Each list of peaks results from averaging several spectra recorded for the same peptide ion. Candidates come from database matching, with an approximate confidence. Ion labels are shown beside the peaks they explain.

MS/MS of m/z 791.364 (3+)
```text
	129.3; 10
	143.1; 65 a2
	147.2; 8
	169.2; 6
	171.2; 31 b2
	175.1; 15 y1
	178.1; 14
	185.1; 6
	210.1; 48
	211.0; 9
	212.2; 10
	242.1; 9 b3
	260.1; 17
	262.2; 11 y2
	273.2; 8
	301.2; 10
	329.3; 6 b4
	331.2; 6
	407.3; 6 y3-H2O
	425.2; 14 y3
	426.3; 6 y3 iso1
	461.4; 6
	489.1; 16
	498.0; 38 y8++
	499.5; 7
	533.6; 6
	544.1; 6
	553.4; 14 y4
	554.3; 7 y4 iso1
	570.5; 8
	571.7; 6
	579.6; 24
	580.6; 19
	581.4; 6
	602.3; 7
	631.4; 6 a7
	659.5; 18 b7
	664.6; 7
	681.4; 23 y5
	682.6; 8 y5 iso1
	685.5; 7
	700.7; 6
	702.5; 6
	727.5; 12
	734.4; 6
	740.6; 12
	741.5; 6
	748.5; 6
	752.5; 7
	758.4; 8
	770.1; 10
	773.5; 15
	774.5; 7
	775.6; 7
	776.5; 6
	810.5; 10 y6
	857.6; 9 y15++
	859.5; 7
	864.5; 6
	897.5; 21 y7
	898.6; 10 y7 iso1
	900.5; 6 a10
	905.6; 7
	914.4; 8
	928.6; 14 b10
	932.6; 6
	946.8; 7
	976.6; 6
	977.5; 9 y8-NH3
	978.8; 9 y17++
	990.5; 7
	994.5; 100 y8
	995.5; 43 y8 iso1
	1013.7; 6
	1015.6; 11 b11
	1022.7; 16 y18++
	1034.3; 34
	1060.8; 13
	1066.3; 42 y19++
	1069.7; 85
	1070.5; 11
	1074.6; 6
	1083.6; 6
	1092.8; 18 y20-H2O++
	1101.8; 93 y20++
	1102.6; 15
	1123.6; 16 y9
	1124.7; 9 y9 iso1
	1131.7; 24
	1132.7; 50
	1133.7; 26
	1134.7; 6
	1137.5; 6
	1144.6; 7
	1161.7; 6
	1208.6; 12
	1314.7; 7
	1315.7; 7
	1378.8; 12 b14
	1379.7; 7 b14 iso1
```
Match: AVASSSRPATSSM[Oxidation]EPSEQQYSR (99%)
Modifications: oxidation on M13
Backbone bonds with an ion: 16 of 21
Residues whose order the peaks leave open: A1-V2, S6-R7, P8-T10, S12-M13

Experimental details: Sampled organism(s): Zea mays. Precursors were fragmented using HCD. Fragment tolerance: 0.5 m/z.